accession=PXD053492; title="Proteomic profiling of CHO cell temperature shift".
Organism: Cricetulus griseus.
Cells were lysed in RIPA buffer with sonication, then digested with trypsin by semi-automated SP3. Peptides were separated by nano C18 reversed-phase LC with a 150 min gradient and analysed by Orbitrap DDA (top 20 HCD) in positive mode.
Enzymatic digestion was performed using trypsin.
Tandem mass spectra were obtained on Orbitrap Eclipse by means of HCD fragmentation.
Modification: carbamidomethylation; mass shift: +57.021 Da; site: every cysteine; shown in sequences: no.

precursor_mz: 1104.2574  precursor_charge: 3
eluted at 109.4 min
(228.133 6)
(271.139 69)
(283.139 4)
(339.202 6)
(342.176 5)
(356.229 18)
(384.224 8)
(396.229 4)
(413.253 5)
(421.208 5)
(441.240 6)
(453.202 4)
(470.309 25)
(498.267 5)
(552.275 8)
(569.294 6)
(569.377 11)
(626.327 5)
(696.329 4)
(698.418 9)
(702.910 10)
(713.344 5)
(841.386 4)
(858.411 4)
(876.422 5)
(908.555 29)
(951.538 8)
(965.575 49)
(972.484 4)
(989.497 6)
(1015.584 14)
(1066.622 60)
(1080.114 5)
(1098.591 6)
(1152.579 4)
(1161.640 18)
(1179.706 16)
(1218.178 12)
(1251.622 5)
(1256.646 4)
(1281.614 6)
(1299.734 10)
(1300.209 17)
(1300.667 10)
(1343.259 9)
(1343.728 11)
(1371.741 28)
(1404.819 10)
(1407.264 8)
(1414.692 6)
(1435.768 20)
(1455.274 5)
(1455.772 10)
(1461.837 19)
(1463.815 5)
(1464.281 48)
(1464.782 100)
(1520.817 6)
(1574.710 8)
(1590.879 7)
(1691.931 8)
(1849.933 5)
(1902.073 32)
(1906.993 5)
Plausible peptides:
* GVNIGGAGSYIYEKPLTEGPQITGPIEVPVVR, probability 99%
Molecular formula: C150H240N38O46
Calculated monoisotopic mass: 3309.7609 Da
Mass error: -3.2 ppm
Backbone bonds with an ion: 22 of 31
Observed mass: 3309.750 Da
Peak annotations: 228.133 [int NI], 271.139 [b3], 283.139 [int GPQ], 339.202 [int PQI], 342.176 [int NIGG], 356.229 [y3-NH3], 384.224 [b4], 413.253 [a5], 421.208 [int YEK], 441.240 [b5], 470.309 [y4], 498.267 [b6], 552.275 [b7-NH3], 569.377 [y5], 626.327 [b8], 696.329 [b9-NH3], 698.418 [y6], 702.910 [y13^2], 858.411 [b10-H2O], 876.422 [b10], 908.555 [y8], 951.538 [y18^2], 965.575 [y9], 972.484 [b11-NH3], 989.497 [b11], 1015.584 [y19^2], 1066.622 [y10], 1080.114 [y20^2], 1098.591 [p-NH3^3], 1152.579 [b12], 1161.640 [y21^2], 1179.706 [y11], 1218.178 [y22^2], 1281.614 [b13], 1371.741 [y25^2], 1404.819 [y13], 1407.264 [y26^2], 1435.768 [y27^2], 1455.274 [y28-H2O^2], 1455.772 [y28-NH3^2], 1461.837 [y14], 1464.281 [y28^2], 1464.782 [y28^2+i], 1520.817 [y29^2], 1590.879 [y15], 1691.931 [y16], 1849.933 [b18], 1902.073 [y18]